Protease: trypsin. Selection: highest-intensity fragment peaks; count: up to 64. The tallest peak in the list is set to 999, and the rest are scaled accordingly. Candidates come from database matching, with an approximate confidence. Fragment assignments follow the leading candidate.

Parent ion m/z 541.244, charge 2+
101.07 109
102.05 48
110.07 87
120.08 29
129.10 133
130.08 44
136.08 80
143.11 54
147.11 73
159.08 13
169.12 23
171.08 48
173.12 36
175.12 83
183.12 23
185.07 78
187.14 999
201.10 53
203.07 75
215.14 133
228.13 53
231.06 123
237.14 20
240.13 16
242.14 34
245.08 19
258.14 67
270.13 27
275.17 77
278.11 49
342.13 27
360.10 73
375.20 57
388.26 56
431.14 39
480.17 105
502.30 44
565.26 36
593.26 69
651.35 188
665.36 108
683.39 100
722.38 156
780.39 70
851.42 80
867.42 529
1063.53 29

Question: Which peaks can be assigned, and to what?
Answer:
175.12 y1
375.20 y3
651.35 y5
722.38 y6
851.42 y7
231.06 b2
360.10 b3
431.14 b4
203.07 a2
136.08 imm. Y

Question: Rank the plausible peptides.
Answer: DDEALYAER
Posterior probability: 99%

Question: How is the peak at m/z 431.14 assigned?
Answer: m/z 431.14, ion b4, the first 4 residues (DDEA), charge 1+.